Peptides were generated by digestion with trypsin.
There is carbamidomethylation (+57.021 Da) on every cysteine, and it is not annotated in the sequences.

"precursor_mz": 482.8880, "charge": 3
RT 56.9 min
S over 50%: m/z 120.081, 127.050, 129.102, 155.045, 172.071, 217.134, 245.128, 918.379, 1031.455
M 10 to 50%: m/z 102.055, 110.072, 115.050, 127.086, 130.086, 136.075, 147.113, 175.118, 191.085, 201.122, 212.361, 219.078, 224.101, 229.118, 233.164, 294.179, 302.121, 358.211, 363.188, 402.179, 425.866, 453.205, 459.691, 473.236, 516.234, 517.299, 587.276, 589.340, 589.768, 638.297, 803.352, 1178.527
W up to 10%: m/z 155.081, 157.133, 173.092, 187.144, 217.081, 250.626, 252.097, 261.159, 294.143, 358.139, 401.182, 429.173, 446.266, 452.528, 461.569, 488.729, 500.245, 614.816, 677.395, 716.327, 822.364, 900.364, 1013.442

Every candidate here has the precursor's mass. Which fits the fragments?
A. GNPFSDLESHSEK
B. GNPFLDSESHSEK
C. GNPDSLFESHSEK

Best fit: B

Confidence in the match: firm, 99%
Annotation: 102.06: imm. E, 110.07: imm. H, 120.08: imm. F, 129.10: y_1-H2O, 130.09: y_1-NH3, 147.11: y_1, 155.05: b_2-NH3, 172.07: b_2, 173.09: y_3-H2O 2+, 201.12: internal LD-CO, 217.08: internal SE, 217.13: internal PF-CO, 229.12: internal LD, 233.16: internal FL-CO, 245.13: internal PF, 250.63: y_4 2+, 252.10: b_3-NH3, 261.16: internal FL, 294.14: y_5 2+, 358.21: internal PFL, 363.19: y_3, 402.18: y_7 2+, 425.87: y_11 3+, 459.69: y_8 2+, 473.24: internal PFLD, 500.25: y_4, 516.23: y_9 2+, 587.28: y_5, 589.77: y_10 2+, 638.30: y_11 2+, 716.33: y_6, 803.35: y_7, 900.36: y_8-H2O, 918.38: y_8, 1013.44: y_9-H2O, 1031.46: y_9, 1178.53: y_10